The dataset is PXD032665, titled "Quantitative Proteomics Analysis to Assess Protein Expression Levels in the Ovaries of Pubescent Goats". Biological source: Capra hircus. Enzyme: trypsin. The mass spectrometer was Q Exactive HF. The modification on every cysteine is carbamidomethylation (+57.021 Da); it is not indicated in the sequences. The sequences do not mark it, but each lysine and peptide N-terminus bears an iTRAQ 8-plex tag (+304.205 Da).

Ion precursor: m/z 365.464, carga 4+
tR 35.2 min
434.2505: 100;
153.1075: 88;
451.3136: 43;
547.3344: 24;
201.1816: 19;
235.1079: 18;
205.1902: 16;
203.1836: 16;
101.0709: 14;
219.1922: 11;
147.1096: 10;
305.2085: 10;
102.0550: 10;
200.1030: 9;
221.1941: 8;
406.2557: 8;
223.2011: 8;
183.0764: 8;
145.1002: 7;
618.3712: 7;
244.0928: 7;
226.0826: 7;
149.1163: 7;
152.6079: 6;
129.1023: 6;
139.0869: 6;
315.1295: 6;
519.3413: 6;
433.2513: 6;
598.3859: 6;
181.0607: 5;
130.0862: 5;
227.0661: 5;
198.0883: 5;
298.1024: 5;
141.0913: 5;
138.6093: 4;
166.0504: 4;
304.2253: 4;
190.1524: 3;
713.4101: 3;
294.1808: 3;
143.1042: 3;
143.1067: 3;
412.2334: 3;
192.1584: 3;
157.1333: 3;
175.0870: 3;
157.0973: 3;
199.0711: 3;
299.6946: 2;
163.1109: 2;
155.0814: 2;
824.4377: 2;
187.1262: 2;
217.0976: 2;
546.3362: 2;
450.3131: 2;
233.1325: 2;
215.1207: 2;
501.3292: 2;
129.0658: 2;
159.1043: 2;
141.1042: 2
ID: EIAQDFK
Estimated probability: 99%
Could also be: nothing close
PTMs: only the fixed ones
Matched intensity: 40%
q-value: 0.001
Measured neutral mass: 1457.827 Da
What each peak is:
mz,ion
101.0709,immonium Q
102.0550,immonium E
299.6946,y2++
305.2085,intact tag
315.1295,int. AQD
406.2557,a1
412.2334,y4-H2O++
434.2505,b1
451.3136,y1
519.3413,a2
547.3344,b2
598.3859,y2
618.3712,b3
713.4101,y3
824.4377,y4-NH3